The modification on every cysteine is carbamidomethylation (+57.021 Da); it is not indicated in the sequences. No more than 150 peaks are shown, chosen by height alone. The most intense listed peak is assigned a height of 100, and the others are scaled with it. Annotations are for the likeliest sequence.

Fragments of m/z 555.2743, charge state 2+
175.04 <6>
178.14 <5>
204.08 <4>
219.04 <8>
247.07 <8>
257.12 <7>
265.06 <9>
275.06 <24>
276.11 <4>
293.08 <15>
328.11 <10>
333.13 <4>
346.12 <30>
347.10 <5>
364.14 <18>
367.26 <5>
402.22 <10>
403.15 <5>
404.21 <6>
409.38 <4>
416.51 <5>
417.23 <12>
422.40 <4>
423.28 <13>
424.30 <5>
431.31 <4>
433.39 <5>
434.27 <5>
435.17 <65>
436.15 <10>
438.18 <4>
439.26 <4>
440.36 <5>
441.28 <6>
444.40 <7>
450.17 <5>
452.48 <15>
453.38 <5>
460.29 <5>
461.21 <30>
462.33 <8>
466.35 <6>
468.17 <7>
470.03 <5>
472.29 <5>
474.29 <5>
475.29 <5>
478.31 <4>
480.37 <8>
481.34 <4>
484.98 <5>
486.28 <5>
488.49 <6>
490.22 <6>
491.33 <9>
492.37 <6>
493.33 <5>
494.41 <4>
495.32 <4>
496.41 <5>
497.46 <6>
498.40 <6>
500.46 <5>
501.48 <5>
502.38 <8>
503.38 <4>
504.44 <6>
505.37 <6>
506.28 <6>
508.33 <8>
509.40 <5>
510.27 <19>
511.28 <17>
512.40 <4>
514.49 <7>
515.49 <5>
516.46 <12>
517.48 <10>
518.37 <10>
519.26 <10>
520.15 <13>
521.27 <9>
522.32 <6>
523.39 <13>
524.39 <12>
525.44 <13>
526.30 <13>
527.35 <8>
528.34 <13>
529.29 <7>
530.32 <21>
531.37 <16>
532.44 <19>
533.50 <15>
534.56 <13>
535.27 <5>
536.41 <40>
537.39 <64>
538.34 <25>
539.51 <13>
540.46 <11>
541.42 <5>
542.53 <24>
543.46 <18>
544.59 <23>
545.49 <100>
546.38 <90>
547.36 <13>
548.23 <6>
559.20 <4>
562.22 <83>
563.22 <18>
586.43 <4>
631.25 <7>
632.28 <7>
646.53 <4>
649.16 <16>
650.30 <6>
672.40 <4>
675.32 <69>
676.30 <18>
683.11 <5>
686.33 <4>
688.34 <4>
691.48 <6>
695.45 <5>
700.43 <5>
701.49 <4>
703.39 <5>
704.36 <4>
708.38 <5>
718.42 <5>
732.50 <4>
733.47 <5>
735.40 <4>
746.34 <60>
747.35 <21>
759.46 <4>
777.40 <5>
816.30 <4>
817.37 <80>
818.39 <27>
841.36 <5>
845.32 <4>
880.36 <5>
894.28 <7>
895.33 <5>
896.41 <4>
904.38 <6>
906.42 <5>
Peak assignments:
m/z 204.08: y2
m/z 265.06: a2
m/z 275.06: b2-H2O
m/z 293.08: b2
m/z 333.13: y3
m/z 346.12: b3-H2O
m/z 364.14: b3
m/z 404.21: y4
m/z 417.23: b4-H2O
m/z 435.17: b4
m/z 436.15: b4 13C
m/z 461.21: y5
m/z 462.33: y5 13C
m/z 562.22: y6
m/z 563.22: y6 13C
m/z 631.25: b6-H2O
m/z 675.32: y7
m/z 676.30: y7 13C
m/z 746.34: y8
m/z 747.35: y8 13C
m/z 777.40: b8
m/z 817.37: y9
m/z 818.39: y9 13C
m/z 906.42: b9
Peptide candidates:
1. (+42.01)-YSAAITGAEGK, probability 60%
2. anything else, probability 40%

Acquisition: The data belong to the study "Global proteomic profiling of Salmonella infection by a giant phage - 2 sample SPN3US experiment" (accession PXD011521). Proteolytic enzyme: trypsin. Acquisition was done on LTQ Orbitrap Velos. Expect fragment mass errors of up to 0.5 m/z.